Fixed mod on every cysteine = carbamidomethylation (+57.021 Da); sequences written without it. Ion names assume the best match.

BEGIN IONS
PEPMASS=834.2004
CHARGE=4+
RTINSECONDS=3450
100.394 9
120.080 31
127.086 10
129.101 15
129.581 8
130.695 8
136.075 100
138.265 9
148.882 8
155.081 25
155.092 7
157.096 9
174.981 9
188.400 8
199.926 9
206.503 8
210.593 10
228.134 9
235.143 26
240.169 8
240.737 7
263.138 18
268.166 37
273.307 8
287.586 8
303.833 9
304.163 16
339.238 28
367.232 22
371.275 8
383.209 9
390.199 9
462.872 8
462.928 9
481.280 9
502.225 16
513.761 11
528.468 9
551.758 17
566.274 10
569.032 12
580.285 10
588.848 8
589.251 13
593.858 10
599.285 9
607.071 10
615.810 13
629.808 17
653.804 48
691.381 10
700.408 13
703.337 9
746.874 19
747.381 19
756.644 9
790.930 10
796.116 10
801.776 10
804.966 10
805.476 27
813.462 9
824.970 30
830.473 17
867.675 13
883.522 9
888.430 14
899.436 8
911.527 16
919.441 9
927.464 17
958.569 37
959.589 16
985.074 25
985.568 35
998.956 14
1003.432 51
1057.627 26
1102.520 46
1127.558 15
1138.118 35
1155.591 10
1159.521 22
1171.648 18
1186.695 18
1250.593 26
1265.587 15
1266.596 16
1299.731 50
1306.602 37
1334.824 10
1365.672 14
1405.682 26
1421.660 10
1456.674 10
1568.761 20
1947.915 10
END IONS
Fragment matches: 136.075 Y immonium | 1003.432 b8+ | 1102.520 b9+ | 268.166 int GPL | 958.569 y9+ | 985.568 y19++ | 120.080 F immonium | 824.970 y16-H2O++ | 805.476 y15++ | 1057.627 y10+ | 1568.761 b13+ | 1186.695 y11+ | 551.758 b9++ | 502.225 b8++ | 1266.596 b10+ isotope | 1265.587 b10+ | 888.430 b7+ | 700.408 y13++ | 593.858 y11++ | 691.381 y13-H2O++ | 383.209 int PRE | 883.522 y17++
Candidate sequences:
1. NPREDYLDVYVFGVGPLVNQ[Deamidated]VNINALASKK (45%)
2. NPREDYLDVYVFGVGPLVNQVNINALASKK selected as M+1 (40%)
3. NPREDYLDVYVFGVGPLVN[Deamidated]QVNINALASKK (5%)
Protein's organism: Homo sapiens; Measured neutral mass: 3332.772 Da

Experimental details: In terms of species, the sample is from Homo sapiens. Peptides were produced with trypsin as the protease. Fragmentation = HCD.